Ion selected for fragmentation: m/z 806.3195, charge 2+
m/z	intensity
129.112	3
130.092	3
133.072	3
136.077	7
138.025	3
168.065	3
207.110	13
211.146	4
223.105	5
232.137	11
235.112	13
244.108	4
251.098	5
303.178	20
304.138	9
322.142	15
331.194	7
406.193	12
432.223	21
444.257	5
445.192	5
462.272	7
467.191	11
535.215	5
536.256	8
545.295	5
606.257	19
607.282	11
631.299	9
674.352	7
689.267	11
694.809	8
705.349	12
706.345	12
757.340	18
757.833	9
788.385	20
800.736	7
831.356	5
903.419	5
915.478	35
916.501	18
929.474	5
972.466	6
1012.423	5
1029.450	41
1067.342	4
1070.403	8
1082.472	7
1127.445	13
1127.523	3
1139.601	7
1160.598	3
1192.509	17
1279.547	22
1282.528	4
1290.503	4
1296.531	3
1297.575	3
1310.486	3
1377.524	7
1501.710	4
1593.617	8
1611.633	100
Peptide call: SFSYGS[Phospho]DNELEAGR - confident, 99%
Precursor mass error: -0.3 ppm
Explained intensity: 58%
Bond coverage: 11 of 13
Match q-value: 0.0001
Order taken from the database: S1-F2, G13-R14
Peak annotations:
ion	m/z
R immonium	129.112
Y immonium	136.077
a2	207.110
y2	232.137
b2	235.112
y3	303.178
b3	322.142
y4	432.223
b4-H2O	467.191
y5	545.295
y6	674.352
y12^2	689.267
precursor-H3PO4^2	757.340
y7	788.385
y8	903.419
y10-H3PO4	1029.450
b9	1067.342
y9	1070.403
y10	1127.445
y11-H3PO4	1192.509
y12-H3PO4	1279.547
b12-H3PO4	1282.528
y11	1290.503
y12	1377.524
precursor	1611.633

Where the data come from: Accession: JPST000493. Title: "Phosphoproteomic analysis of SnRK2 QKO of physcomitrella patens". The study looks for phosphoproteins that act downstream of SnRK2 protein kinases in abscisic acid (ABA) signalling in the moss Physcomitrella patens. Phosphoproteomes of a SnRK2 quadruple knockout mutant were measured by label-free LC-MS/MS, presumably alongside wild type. The digestion used trypsin. Run on TripleTOF 5600.